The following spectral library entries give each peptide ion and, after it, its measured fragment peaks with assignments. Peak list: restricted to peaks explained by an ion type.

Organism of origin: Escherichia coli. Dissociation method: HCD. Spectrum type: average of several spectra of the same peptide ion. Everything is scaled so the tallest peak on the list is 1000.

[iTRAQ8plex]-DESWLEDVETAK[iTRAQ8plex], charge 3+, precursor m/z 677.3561
[102.056, 338] <immonium E>
[159.093, 646] <immonium W>
[305.211, 416] <whole tag>
[420.239, 284] <b1>
[451.318, 1000] <y1>
[522.356, 336] <y2>
[549.281, 198] <b2>
[623.405, 328] <y3>
[636.315, 365] <b3>
[752.446, 210] <y4>
[794.399, 165] <a4>
[822.397, 429] <b4>
[935.481, 199] <b5>
[1179.549, 355] <b7>
Certainty: very strong, 99%

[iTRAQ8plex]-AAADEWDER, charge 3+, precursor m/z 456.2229
[102.055, 339] <immonium E>
[159.092, 556] <immonium W>
[175.120, 759] <y1>
[304.162, 1000] <y2>
[305.210, 409] <whole tag>
[376.247, 948] <b1>
[419.190, 265] <y3>
[447.285, 545] <b2>
[605.269, 225] <y4>
[633.349, 207] <b4>
Certainty: very strong, 99%

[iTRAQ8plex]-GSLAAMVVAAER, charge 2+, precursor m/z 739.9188
[104.054, 419] <immonium M>
[175.120, 1000] <y1>
[305.211, 273] <whole tag>
[362.234, 543] <b1>
[449.266, 301] <b2>
[633.391, 274] <b4>
[704.431, 327] <b5>
[835.467, 295] <b6>
[846.455, 233] <y8>
[917.496, 371] <y9>
[934.539, 193] <b7>
[1030.578, 197] <y10>
[1117.609, 225] <y11>
Certainty: very strong, 99%